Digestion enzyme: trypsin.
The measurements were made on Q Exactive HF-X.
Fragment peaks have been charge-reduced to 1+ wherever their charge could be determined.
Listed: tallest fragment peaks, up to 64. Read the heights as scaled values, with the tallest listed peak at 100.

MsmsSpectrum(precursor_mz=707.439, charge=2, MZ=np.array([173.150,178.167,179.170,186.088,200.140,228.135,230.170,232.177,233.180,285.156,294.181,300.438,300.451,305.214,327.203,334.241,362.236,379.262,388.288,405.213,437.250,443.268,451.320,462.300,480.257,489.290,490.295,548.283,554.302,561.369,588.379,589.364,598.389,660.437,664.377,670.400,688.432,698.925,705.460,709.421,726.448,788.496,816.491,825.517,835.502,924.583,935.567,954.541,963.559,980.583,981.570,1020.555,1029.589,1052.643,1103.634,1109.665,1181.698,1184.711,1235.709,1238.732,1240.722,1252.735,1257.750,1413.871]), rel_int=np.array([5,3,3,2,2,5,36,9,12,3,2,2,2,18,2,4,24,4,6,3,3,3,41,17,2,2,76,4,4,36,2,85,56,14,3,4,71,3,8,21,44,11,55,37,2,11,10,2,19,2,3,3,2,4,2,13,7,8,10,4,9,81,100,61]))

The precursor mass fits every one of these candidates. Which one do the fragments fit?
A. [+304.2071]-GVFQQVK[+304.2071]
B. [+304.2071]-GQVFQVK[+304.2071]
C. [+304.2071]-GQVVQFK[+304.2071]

C fits best.

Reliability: confident
What each peak is: 200.140: internal-QV-CO; 228.135: internal-QV; 305.214: whole tag; 327.203: internal-QVV; 334.241: a1; 362.236: b1; 451.320: y1; 462.300: a2; 490.295: b2; 561.369: a3; 589.364: b3; 598.389: y2; 660.437: a4; 688.432: b4; 698.925: precursor-NH3^2; 709.421: y3-NH3; 726.448: y3; 788.496: a5; 816.491: b5; 825.517: y4; 924.583: y5; 935.567: a6; 963.559: b6; 1052.643: y6; 1413.871: precursor